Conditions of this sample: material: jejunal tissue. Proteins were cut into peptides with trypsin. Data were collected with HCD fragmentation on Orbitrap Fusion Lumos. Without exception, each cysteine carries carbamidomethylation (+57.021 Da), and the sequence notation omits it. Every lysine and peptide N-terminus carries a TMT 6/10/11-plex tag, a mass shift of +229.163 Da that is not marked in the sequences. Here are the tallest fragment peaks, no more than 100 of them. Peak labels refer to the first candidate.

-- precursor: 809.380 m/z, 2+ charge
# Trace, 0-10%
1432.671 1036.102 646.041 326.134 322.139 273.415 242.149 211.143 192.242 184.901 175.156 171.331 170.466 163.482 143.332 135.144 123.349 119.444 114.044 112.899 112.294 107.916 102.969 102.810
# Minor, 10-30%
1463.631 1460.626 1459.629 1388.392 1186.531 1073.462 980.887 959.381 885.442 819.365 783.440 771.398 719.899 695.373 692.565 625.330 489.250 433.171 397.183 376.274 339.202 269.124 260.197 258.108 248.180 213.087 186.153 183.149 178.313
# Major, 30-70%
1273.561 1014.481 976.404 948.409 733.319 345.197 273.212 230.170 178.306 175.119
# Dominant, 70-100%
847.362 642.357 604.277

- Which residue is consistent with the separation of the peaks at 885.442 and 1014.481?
  Delta = 129.039; match: glutamate (E) (residue mass 129.043).

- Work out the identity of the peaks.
  175.119 [y1 +R], 642.357 [y5], 771.398 [y6 +E], 885.442 [y7 +N], 1014.481 [y8 +E], 1273.561 [y11 +SGD], 345.197 [b1 +D], 489.250 [b3 +SG], 604.277 [b4 +D], 733.319 [b5 +E], 847.362 [b6 +N], 976.404 [b7 +E], 1073.462 [b8 +P], 1186.531 [b9 +I], 625.330 [y5-NH3], 959.381 [b7-NH3], 819.365 [a6], 948.409 [a7], 183.149 [internal-PI-CO], 211.143 [internal-PI], 242.149 [internal-IQ], 258.108 [internal-QE], 339.202 [internal-PIQ], 230.170 [tag ion]

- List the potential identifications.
  DSGDENEPIQER
Confidence: 0.99
Close rivals: -

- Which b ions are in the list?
  b1, b3, b4, b5, b6, b7, b8 and b9.